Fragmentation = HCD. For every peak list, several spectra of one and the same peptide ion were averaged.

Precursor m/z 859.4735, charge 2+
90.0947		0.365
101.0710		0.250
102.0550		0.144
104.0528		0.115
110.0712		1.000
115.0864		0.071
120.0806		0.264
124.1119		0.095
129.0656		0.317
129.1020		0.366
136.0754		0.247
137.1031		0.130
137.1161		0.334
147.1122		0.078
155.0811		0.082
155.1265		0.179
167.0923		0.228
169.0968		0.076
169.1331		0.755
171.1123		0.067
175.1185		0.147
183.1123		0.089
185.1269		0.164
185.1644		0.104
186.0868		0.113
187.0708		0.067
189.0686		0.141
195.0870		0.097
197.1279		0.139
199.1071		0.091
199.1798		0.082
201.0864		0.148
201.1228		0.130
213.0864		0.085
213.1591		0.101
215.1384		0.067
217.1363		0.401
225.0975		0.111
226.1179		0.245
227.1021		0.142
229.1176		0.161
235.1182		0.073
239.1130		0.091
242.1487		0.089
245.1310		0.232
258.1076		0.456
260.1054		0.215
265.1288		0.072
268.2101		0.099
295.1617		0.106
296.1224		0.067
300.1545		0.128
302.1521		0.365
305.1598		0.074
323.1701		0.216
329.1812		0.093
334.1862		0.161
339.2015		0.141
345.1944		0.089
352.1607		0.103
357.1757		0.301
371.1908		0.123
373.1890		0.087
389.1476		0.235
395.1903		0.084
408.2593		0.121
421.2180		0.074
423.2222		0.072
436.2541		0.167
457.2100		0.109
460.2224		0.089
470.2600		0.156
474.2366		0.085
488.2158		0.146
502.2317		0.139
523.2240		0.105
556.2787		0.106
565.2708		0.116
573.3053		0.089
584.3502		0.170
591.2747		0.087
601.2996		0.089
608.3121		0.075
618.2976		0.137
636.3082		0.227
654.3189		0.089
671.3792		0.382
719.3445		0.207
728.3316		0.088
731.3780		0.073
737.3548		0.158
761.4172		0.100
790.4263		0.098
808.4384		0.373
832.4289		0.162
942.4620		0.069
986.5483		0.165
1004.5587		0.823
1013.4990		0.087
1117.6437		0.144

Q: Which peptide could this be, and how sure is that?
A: LMGAEVIPVHSGSATLK[+8.0142] 99%

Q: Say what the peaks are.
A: y1 (155.1265), y2 (268.2101), y6 (584.3502), y7 (671.3792), y8 (808.4384), y10 (1004.5587), y11 (1117.6437), b2 (245.1310), b3 (302.1521), b4 (373.1890), b5 (502.2317), b6 (601.2996), y1-H2O (137.1161), y8-H2O (790.4263), y10-H2O (986.5483), a2 (217.1363), a4 (345.1944), a5 (474.2366), a6 (573.3053), int. GAE (258.1076), int. MGA (260.1054), int. AEV (300.1545), int. PVH (334.1862), int. GAEV (357.1757), int. MGAE (389.1476), int. PVHS (421.2180), int. PVHSGS (565.2708), immonium E (102.0550), immonium M (104.0528), immonium H (110.0712)